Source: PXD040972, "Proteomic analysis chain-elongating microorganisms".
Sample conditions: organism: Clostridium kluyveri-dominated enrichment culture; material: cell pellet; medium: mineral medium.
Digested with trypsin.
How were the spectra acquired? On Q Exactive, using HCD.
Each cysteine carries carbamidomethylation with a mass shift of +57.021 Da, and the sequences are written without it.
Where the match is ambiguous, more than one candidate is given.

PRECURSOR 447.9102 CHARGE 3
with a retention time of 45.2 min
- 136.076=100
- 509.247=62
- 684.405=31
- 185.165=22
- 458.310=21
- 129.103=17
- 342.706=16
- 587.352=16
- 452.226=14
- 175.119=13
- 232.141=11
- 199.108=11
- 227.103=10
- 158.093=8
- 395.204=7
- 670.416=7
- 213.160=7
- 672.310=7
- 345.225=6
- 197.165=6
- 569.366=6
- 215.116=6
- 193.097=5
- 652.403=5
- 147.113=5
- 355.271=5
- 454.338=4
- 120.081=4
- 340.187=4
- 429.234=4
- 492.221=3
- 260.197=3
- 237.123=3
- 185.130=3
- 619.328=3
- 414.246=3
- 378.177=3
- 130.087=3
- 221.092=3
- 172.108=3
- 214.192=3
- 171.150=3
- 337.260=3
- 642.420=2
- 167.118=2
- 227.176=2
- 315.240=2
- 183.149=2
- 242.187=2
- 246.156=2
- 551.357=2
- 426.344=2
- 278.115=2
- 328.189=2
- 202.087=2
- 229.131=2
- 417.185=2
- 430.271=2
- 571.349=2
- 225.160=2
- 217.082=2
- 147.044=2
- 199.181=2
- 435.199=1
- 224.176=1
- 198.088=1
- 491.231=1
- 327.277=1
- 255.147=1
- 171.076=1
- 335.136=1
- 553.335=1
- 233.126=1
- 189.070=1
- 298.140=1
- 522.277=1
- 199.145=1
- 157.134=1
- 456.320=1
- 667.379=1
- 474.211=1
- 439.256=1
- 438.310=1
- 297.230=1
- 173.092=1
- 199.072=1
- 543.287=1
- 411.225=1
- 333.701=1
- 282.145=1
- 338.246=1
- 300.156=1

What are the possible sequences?
KIIVDTYGGYGR (very strong)

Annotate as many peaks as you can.
imm(Y) (136.076) | y1-NH3 (158.093) | y1 (175.119) | IV-CO internal (185.165) | YG-CO internal (193.097) | DT-H2O internal (199.072) | II-CO internal (199.181) | IV internal (213.160) | a2 (214.192) | y2-NH3 (215.116) | DT internal (217.082) | YG internal (221.092) | b2-H2O (224.176) | b2-NH3 (225.160) | II internal (227.176) | y2 (232.141) | b2 (242.187) | YGG internal (278.115) | a3 (327.277) | IVD internal (328.189) | GGYG internal (335.136) | b3-H2O (337.260) | b3-NH3 (338.246) | b3 (355.271) | y3-NH3 (378.177) | y3 (395.204) | a4 (426.344) | IVDT internal (429.234) | y4-NH3 (435.199) | y4 (452.226) | b4 (454.338) | y5-NH3 (492.221) | y5 (509.247) | b5-H2O (551.357) | b5 (569.366) | a6 (642.420) | b6-H2O (652.403) | b6 (670.416) | y6 (672.310)

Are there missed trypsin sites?
1, after K1.

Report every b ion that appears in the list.
b2, b3, b4, b5 and b6.